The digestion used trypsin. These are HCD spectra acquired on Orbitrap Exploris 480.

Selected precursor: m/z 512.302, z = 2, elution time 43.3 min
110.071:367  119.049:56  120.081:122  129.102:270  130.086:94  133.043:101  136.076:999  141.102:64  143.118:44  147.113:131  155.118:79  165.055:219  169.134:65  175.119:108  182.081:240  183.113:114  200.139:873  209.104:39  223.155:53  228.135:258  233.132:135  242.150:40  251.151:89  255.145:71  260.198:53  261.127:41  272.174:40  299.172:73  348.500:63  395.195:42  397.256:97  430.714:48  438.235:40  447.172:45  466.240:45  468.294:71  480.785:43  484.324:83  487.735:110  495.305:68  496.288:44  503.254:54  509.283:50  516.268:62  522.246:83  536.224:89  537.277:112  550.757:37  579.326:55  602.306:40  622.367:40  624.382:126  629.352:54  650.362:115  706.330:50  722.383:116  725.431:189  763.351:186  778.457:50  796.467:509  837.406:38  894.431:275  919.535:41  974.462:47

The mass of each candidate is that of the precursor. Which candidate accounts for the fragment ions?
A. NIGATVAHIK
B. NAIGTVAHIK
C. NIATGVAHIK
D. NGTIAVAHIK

Select C (NIATGVAHIK).

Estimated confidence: 99%
Assignments: 110.071 imm. H; 129.102 y1-H2O; 130.086 y1-NH3; 147.113 y1; 200.139 a2; 228.135 b2; 260.198 y2; 299.172 b3; 397.256 y3; 468.294 y4; 624.382 y6; 725.431 y7; 778.457 y8-H2O; 796.467 y8